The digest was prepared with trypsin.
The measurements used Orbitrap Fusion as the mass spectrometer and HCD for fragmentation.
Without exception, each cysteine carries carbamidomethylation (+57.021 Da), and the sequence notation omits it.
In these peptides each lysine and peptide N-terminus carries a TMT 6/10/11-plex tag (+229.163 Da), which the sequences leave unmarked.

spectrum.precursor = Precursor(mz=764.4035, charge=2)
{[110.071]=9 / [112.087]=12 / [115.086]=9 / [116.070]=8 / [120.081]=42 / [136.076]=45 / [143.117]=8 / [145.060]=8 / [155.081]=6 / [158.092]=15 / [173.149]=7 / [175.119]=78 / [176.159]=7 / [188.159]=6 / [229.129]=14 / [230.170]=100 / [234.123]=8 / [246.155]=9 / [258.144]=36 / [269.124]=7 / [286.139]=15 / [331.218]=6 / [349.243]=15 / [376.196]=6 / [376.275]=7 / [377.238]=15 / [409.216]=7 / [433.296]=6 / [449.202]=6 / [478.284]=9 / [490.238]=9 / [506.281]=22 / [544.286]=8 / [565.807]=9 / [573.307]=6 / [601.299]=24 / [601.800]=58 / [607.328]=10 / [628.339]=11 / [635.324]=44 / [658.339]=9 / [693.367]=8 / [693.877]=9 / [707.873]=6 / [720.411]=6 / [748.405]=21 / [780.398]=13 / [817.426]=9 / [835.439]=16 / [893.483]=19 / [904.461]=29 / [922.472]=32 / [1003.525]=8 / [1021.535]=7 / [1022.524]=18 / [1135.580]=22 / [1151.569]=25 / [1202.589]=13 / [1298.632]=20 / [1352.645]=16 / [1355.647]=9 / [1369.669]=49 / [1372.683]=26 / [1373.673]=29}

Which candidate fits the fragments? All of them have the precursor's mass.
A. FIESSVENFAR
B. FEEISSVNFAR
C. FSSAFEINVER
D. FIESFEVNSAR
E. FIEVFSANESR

The answer is B. b and y ions matched to peaks: 6 for A, 15 for B, 3 for C, 4 for D and 3 for E.

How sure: high
Fragment assignments:
| m/z | ion |
|---|---|
| 175.119 | y1+ |
| 246.155 | y2+ |
| 693.367 | y6+ |
| 780.398 | y7+ |
| 893.483 | y8+ |
| 1022.524 | y9+ |
| 1151.569 | y10+ |
| 377.238 | b1+ |
| 506.281 | b2+ |
| 635.324 | b3+ |
| 748.405 | b4+ |
| 835.439 | b5+ |
| 922.472 | b6+ |
| 1021.535 | b7+ |
| 1135.580 | b8+ |
| 158.092 | y1-NH3+ |
| 229.129 | y2-NH3+ |
| 376.196 | y3-NH3+ |
| 490.238 | y4-NH3+ |
| 817.426 | b5-H2O+ |
| 904.461 | b6-H2O+ |
| 1003.525 | b7-H2O+ |
| 349.243 | a1+ |
| 478.284 | a2+ |
| 607.328 | a3+ |
| 720.411 | a4+ |
| 112.087 | imm. R-NH3 |
| 120.081 | imm. F |
| 230.170 | cleaved tag |